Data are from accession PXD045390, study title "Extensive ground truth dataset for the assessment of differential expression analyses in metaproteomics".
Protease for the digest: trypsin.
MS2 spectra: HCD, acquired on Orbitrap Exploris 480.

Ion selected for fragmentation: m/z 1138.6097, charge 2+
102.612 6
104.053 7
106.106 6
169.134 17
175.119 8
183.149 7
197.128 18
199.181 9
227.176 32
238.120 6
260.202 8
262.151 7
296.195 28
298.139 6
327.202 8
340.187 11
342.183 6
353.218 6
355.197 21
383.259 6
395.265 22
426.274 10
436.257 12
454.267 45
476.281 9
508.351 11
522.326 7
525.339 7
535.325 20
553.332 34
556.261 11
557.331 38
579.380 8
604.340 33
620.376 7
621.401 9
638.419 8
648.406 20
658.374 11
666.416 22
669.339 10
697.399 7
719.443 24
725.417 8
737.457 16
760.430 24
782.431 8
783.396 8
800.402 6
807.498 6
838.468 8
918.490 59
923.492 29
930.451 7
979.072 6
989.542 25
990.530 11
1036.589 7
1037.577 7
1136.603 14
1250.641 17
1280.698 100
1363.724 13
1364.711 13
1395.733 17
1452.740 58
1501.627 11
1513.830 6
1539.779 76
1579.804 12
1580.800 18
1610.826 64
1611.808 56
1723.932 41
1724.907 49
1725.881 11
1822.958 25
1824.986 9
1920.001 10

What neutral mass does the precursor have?
It is 2275.205 Da, since (m/z − 1.00728) × 2 gives that value.

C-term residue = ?
Arginine, symbol R.

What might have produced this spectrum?
GTPVVVLASGDPFLYGVGATLSR [0.90]

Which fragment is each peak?
175.119 y1, 262.151 y2, 476.281 y4, 604.340 y6, 760.430 y8, 923.492 y9, 1036.589 y10, 1280.698 y12, 1395.733 y13, 1452.740 y14, 1539.779 y15, 1610.826 y16, 1822.958 y18, 355.197 b4, 454.267 b5, 553.332 b6, 666.416 b7, 737.457 b8, 238.120 b3-H2O, 436.257 b5-H2O, 535.325 b6-H2O, 648.406 b7-H2O, 719.443 b8-H2O, 327.202 a4, 426.274 a5, 525.339 a6, 638.419 a7, 169.134 internal PV-CO, 197.128 internal PV, 296.195 internal PVV, 395.265 internal PVVV, 508.351 internal PVVVL
Probably mixed in: LLMPLESEINFAPYTPAELK [z=2] - 227.176 b2, 557.331 y5, 658.374 y6, 697.399 b6, 918.490 y8, 1136.603 y10, 1250.641 y11, 1363.724 y12, 1579.804 y14